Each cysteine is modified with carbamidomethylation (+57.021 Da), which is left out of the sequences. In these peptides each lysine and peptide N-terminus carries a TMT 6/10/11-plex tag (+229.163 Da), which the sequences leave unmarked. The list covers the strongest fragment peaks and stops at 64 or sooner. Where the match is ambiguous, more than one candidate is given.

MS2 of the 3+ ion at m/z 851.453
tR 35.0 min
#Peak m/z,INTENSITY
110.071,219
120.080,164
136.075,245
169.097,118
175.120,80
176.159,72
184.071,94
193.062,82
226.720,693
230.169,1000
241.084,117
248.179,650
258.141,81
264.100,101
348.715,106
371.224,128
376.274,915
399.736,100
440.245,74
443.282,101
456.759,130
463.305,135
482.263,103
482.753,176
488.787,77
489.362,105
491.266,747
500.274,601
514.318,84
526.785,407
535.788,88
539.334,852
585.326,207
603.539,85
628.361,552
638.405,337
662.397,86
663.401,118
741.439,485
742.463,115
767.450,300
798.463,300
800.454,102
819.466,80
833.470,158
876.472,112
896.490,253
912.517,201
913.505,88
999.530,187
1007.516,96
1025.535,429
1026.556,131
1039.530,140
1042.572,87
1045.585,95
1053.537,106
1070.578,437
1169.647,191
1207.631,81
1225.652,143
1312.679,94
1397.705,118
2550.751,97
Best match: VNANIGNSAVASSIEEEVYK
Match probability: 0.99
Molecular formula: C105[13C]8H184N26[15N]2O38
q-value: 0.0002
Stretches of unproven order: V1-N2, S13-I14
Peak assignments: {"376.274": "y1+", "539.334": "y2+", "638.405": "y3+", "767.450": "y4+", "896.490": "y5+", "1025.535": "y6+", "1225.652": "y8+", "1312.679": "y9+", "443.282": "b2+", "514.318": "b3+", "628.361": "b4+", "741.439": "b5+", "798.463": "b6+", "912.517": "b7+", "999.530": "b8+", "1070.578": "b9+", "1169.647": "b10+", "1007.516": "y6-H2O+", "1207.631": "y8-H2O+", "1397.705": "b13-NH3+", "1042.572": "a9+", "258.141": "internal-SAV", "136.075": "Y immonium", "230.169": "tag ion", "913.505": "b7+ isotope", "1026.556": "y6+ isotope"}

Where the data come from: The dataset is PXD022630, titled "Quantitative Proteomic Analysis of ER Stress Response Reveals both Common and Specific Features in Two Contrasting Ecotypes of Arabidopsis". Organism(s): Arabidopsis thaliana. Experimental condition: material: whole seedlings. Protein digestion was performed with trypsin. Acquisition: HCD on Q Exactive.